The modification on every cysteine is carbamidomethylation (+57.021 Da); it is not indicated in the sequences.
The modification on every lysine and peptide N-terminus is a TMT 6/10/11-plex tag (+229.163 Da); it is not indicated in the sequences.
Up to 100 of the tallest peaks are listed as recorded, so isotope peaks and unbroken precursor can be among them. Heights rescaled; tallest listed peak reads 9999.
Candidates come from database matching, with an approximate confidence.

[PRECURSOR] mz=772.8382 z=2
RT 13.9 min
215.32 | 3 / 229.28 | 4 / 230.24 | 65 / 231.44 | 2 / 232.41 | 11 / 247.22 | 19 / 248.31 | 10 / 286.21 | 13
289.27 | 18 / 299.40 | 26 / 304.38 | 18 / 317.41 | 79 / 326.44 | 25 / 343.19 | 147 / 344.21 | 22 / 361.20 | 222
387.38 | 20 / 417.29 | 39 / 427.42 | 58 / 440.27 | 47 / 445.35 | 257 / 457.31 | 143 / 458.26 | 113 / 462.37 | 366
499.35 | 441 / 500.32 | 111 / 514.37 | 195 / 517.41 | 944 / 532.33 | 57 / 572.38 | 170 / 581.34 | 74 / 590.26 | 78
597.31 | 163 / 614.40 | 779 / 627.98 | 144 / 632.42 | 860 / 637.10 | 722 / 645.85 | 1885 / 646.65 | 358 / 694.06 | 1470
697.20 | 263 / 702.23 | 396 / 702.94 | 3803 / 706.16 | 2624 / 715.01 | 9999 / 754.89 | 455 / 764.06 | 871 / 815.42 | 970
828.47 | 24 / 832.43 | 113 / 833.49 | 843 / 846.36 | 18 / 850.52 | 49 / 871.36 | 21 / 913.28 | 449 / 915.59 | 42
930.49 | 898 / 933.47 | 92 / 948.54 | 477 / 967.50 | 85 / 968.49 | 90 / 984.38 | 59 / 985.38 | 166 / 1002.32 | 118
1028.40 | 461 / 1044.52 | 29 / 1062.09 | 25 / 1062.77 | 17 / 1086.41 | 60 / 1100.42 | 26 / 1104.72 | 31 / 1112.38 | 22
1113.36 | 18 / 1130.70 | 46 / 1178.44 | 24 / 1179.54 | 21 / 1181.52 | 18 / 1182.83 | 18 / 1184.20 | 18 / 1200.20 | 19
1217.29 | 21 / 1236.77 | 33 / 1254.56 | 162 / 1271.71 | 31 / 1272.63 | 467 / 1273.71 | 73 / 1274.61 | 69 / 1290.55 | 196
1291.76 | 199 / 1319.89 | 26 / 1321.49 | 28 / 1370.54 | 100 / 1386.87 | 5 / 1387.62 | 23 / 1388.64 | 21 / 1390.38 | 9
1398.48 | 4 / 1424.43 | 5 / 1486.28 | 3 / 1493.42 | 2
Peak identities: 361.20 [y3 +GER], 517.41 [y4 +R], 632.42 [y5 +D], 445.35 [b2 +SQ], 913.28 [b5 +S(+79.97)WD], 1028.40 [b6 +D], 499.35 [y4-H2O], 614.40 [y5-H2O], 514.37 [b3-H3PO4], 815.42 [b5-H3PO4], 930.49 [b6-H3PO4], 1272.63 [b9-H3PO4], 637.10 [b9-H3PO4++], 764.06 [parent-H2O++], 1273.71 [b9-H3PO4 iso1]
Rank 1: SQS(+79.97)WDDRGER
Confidence in the match: 80%
Competing matches: S(+79.97)QSWDDRGER 15%
Protein's organism: Homo sapiens
Measured neutral mass: 1543.662 Da

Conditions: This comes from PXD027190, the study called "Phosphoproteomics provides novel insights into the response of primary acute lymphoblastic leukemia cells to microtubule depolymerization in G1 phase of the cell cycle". The specimen is from Homo sapiens. Recorded for this sample: strain: ALL-5 primary acute lymphoblastic leukemia cells; material: cells (G1 phase, elutriated); health: acute lymphoblastic leukemia; medium: Iscove's Modified Dulbecco's Medium with supplements; extract: phosphopeptide enriched (TiO2 and Fe-NTA). The digesting enzyme was trypsin. Acquired on Orbitrap Fusion Lumos. Fragment tolerance: 0.5 m/z.